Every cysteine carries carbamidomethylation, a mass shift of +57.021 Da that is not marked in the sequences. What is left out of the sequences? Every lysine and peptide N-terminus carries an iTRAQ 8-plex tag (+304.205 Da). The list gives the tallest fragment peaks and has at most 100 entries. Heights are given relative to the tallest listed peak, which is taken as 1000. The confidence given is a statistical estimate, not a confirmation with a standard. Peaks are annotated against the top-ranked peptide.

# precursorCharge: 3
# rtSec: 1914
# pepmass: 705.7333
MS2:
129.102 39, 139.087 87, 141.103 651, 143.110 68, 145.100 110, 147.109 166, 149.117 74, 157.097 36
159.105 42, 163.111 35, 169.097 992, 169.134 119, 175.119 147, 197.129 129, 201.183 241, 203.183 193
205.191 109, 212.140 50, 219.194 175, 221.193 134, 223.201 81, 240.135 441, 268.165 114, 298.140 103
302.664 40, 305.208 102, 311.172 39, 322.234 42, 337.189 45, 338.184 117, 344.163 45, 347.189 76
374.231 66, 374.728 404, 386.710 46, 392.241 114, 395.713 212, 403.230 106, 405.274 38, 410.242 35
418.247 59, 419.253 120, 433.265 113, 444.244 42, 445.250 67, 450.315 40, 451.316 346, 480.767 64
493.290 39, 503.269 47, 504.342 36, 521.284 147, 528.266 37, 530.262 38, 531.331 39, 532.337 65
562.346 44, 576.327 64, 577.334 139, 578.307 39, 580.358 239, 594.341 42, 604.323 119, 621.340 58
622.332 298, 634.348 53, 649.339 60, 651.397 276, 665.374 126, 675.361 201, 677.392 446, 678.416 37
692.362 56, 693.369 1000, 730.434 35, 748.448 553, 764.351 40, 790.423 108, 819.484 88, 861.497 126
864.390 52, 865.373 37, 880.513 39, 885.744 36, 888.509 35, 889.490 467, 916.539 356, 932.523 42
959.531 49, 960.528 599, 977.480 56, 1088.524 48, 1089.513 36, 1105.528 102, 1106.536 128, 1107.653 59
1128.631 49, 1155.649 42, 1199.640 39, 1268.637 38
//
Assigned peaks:
  451.316 y1
  580.358 y2
  651.397 y3
  748.448 y4
  374.728 y4^2+
  819.484 y5
  410.242 y5^2+
  916.539 y6
  392.241 b1
  521.284 b2
  622.332 b3
  693.369 b4
  790.423 b5
  889.490 b6
  960.528 b7
  1199.640 b10
  562.346 y2-H2O
  730.434 y4-H2O
  503.269 b2-H2O
  604.323 b3-H2O
  675.361 b4-H2O
  493.290 a2
  594.341 a3
  665.374 a4
  861.497 a6
  141.103 int(AP-CO)
  169.097 int(AP)
  169.134 int(PV-CO)
  197.129 int(PV)
  240.135 int(APA)
  268.165 int(APV)
  298.140 int(PAE)
  311.172 int(APAA)
What it could be:
#1 SETAPVAPAAPAPAEK [confident]
Mods: only the fixed ones; Chemical formula: C80[13C]14H155N23[15N]2O29; Explained intensity: 61%; Backbone bonds with an ion: 13 of 15; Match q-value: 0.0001; Neutral mass: 2114.178 Da; Order not shown by the fragments: P8-A10

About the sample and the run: Organism(s): Capra hircus. The sample: strain: Anhui white goat; material: ovary; itraq mix: prepubertal and pubertal ovaries. Digestion: trypsin. Analysis was carried out on Q Exactive HF.